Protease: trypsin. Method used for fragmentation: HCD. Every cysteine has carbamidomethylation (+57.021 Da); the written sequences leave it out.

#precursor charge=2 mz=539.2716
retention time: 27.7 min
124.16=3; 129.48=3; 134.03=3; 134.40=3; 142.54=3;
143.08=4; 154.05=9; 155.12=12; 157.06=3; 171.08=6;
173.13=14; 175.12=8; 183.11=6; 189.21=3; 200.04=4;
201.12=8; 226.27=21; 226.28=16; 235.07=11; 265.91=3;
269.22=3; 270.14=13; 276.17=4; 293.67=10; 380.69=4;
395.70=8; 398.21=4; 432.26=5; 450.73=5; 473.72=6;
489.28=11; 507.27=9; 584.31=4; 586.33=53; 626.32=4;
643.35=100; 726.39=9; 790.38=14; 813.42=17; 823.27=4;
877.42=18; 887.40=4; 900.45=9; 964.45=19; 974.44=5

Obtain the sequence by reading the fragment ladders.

Precursor: m/z 539.2716; charge: 2+; neutral mass: 1076.529 Da.

y ladder, read from the C-terminal end, beginning with water plus a proton (19.018):
y1 175.12: +156.10 = R
y2 276.17: +101.05 = T
y(n) 432.26: +156.09 = a mass that would fit R, or G + V
y(n) 489.28: +57.02 = G
y(n) 586.33: +97.05 = P
y(n) 643.35: +57.02 = G
y(n) 790.38: +147.03 = M(+15.99)
y(n) 877.42: +87.04 = S
y(n) 964.45: +87.03 = S
From the end of the y ladder to the whole peptide (MH+): 113.09 = L/I

Reading, N- to C-terminus: LSSM(+15.99)GPG{156.09}TR (unresolved stretches are given as masses). Read L as L or I.

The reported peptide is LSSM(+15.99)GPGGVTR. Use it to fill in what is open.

GV weighs 156.090, for the gap of 156.09.
The whole peptide comes to 1076.528 Da, against 1076.529 measured.

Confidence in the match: secure
Peak annotations: 173.13 a2, 175.12 y1, 183.11 b2-H2O, 201.12 b2, 235.07 internal-SM(+15.99), 270.14 b3-H2O, 276.17 y2, 293.67 y6++, 395.70 y8++, 432.26 y4, 473.72 y10-H2O++, 489.28 y5, 507.27 p-CH4SO++, 586.33 y6, 626.32 y7-NH3, 643.35 y7, 726.39 y8-CH4SO, 790.38 y8, 813.42 y9-CH4SO, 877.42 y9, 900.45 y10-CH4SO, 964.45 y10